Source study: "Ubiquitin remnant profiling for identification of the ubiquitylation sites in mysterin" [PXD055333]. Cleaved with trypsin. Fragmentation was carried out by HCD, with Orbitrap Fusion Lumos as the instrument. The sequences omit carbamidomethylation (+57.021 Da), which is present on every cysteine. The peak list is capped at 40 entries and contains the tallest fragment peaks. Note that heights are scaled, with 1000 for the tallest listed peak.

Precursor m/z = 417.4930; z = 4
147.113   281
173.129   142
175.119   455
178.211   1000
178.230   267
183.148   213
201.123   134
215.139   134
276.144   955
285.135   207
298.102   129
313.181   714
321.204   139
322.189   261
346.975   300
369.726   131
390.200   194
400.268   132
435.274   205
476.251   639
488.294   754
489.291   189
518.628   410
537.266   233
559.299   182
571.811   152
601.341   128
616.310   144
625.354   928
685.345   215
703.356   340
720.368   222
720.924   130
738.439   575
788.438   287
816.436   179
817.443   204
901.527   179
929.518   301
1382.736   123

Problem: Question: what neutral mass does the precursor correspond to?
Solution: Neutral mass: 1665.943 Da; formula: (m/z − 1.00728) × 4.

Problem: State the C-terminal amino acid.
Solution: Arginine (R).

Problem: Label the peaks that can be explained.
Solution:
ion	m/z
a2+	173.13
y1+	175.12
b2+	201.12
y4++	313.18
internal IHA	322.19
y5++	369.73
internal IIHA	435.27
internal FQSI	476.25
y3+	488.29
y12+++	518.63
b5+	601.34
y4+	625.35
y5+	738.44
a7+	788.44
b7+	816.44
a8+	901.53
b8+	929.52

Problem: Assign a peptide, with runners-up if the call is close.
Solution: LSRPFQSIIHAK[GG]R, probability 0.99